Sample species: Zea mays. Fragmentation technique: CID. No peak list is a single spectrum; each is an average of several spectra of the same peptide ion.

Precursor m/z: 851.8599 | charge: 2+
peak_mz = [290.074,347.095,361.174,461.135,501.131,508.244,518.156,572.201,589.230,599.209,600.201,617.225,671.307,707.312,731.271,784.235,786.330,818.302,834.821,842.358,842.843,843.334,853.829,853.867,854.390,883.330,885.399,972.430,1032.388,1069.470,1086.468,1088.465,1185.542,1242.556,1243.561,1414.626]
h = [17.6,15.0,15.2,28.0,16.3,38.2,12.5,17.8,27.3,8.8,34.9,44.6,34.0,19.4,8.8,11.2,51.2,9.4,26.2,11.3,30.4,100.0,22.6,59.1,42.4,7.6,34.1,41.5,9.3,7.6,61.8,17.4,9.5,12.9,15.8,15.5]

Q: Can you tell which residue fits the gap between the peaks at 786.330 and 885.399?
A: The two peaks differ by 99.069; this matches valine (V), residue mass 99.068.

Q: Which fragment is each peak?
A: {"290.074": "b2", "347.095": "b3", "361.174": "y3", "461.135": "b4", "501.131": "b5-NH3", "508.244": "y4", "518.156": "b5", "589.230": "a6", "599.209": "b6-H2O", "600.201": "b6-NH3", "617.225": "b6", "671.307": "y5", "707.312": "y13^2", "731.271": "b7", "786.330": "y6", "818.302": "b8", "842.843": "precursor-H2O^2", "843.334": "precursor-NH3^2", "885.399": "y7", "972.430": "y8", "1032.388": "b10", "1086.468": "y9", "1185.542": "y10", "1242.556": "y11", "1243.561": "y11 isotope"}

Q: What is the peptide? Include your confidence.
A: C[Carbamidomethyl]EGNGVNSVDYFEGR [very strong]